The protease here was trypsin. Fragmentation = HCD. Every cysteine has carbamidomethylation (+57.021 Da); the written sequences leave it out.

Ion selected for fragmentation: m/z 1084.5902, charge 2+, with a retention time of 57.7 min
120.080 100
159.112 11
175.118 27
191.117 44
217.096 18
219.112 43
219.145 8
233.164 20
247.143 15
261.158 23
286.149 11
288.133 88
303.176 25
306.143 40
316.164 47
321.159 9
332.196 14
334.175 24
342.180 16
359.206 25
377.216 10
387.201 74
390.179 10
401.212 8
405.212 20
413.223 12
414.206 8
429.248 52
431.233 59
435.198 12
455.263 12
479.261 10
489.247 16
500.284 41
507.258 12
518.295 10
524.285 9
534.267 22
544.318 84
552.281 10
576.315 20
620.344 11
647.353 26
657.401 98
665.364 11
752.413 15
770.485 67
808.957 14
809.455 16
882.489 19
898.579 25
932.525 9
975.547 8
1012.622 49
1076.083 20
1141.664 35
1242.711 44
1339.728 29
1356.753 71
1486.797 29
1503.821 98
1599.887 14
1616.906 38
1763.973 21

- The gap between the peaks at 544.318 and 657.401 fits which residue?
  Gap 113.083: leucine or isoleucine (L/I), residue mass 113.084.

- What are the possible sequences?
  1) AFSVFLFNTENKLLLQQR (99%)

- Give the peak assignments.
  F immonium at 120.080 | y5 at 657.401 | y12 at 1503.821 | b3-H2O at 288.133 | y4 at 544.318 | b4-H2O at 387.201 | y11 at 1356.753 | y6 at 770.485 | y3 at 431.233 | y8 at 1012.622 | int(FSV-H2O) at 316.164 | y10 at 1242.711 | a2 at 191.117 | b2 at 219.112 | b3 at 306.143 | y13 at 1616.906 | y9 at 1141.664 | y12-NH3 at 1486.797 | y11-NH3 at 1339.728 | y1 at 175.118 | b6-H2O at 647.353 | y7 at 898.579 | y2 at 303.176 | int(FSV) at 334.175 | int(FL) at 261.158 | b5-H2O at 534.267 | y14 at 1763.973 | precursor-NH3^2+ at 1076.083 | b4 at 405.212 | int(FL-CO) at 233.164 | y14^2+ at 882.489 | y13^2+ iso1 at 809.455 | y12^2+ at 752.413 | int(VF) at 247.143 | y13^2+ at 808.957 | y13-NH3 at 1599.887 | y3-H2O at 413.223 | y2-NH3 at 286.149 | b6 at 665.364 | b5 at 552.281 | a4 at 377.216 | a5 at 524.285 | y16^2+ at 975.547 | y3-NH3 at 414.206

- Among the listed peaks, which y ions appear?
  y1, y2, y3, y4, y5, y6, y7, y8, y9, y10, y11, y12, y13, y14 and y16.

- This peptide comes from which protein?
  Isopentenyl-diphosphate Delta-isomerase 1 (IDI1, Q13907), residues 53 to 70.